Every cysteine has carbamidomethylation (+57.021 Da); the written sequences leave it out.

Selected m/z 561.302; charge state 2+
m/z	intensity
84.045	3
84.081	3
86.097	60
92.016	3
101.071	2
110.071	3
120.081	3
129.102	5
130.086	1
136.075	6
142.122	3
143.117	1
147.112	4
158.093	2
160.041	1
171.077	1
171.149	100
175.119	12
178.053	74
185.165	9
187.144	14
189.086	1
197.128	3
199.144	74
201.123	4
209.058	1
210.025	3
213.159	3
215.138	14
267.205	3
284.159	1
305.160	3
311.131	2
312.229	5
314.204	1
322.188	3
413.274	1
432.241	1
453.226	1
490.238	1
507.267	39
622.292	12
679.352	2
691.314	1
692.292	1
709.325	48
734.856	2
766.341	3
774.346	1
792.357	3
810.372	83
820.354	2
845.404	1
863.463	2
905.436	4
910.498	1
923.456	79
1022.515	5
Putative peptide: VVITSDGQFR
Match probability: 99%
Other contenders: none
Modifications: none | Theoretical neutral mass: 1120.5877 Da | Cleavages seen: 8 of 9 | Protein match: Acetyl-coenzyme A synthetase (acsA, A0A9R0P7A7) | Position in protein: 186-195 | Taxon: Amycolatopsis mediterranei
Marked peaks: 84.05 -> Imm-Q-NH3, 86.10 -> Imm-L/I, 101.07 -> Imm-Q, 120.08 -> Imm-F, 158.09 -> y1-NH3, 171.08 -> int(TS-H2O), 171.15 -> a2, 175.12 -> y1, 185.17 -> int(VI-CO), 187.14 -> int(IT-CO), 189.09 -> int(TS), 197.13 -> int(IT-H2O), 199.14 -> b2, 213.16 -> int(VI), 215.14 -> int(IT), 305.16 -> y2-NH3, 312.23 -> b3, 314.20 -> int(VIT), 322.19 -> y2, 413.27 -> b4, 453.23 -> y8-H2O++, 490.24 -> y4-NH3, 507.27 -> y4, 622.29 -> y5, 691.31 -> y6-H2O, 692.29 -> y6-NH3, 709.33 -> y6, 792.36 -> y7-H2O, 810.37 -> y7, 923.46 -> y8, 1022.52 -> y9

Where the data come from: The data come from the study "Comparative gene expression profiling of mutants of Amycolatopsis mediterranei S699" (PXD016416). The sample under study is from Amycolatopsis mediterranei S699. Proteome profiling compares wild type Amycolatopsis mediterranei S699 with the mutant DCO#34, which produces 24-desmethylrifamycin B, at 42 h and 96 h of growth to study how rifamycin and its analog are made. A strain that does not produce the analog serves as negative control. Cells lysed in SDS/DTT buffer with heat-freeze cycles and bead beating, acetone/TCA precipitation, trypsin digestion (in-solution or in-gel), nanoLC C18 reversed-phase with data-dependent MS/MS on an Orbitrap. Sample conditions: material: cells. Protein digestion was performed with trypsin. The instrument in this experiment was Q Exactive.